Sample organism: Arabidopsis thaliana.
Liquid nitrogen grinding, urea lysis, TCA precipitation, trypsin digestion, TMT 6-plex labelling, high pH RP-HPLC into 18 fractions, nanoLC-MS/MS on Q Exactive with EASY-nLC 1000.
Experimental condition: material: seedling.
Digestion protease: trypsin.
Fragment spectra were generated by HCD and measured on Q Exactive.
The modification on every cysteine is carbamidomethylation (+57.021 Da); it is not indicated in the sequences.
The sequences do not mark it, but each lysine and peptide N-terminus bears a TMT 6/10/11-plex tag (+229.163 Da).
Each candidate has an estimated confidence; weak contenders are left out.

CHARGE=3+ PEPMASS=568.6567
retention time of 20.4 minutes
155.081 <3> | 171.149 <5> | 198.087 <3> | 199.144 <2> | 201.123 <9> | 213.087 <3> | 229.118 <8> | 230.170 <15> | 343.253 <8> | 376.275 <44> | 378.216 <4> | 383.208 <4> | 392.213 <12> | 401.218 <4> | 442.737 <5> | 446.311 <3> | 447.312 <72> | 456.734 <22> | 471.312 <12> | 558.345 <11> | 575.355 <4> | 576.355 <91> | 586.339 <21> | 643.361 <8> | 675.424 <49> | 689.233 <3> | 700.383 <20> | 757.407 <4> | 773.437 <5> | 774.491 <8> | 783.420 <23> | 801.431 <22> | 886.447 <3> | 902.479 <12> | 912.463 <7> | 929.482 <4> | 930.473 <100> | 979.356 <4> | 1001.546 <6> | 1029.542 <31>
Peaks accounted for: b7 at 930.473 | y3 at 576.355 | y2 at 447.312 | y4 at 675.424 | y1 at 376.275 | b8 at 1029.542 | b6-H2O at 783.420 | b6 at 801.431 | b3 at 586.339 | b5 at 700.383 | intact tag at 230.170 | a7 at 902.479 | b2 at 471.312 | a3 at 558.345 | internal EV-CO at 201.123 | internal EV at 229.118 | y5 at 774.491 | b4 at 643.361 | b1 at 343.253 | b7-H2O at 912.463 | a8 at 1001.546 | a6 at 773.437 | internal VV-CO at 171.149 | internal VV at 199.144
Likeliest peptide: IQN[Deamidated]GGTEVVEAK (confidence 0.99)
Modified residues: deamidation on N3
Elemental formula: C68[13C]8H128N16[15N]2O25
Calculated mass: 1702.9507 Da
Backbone bonds with an ion: 11 of 11
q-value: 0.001
Measured neutral mass: 1702.948 Da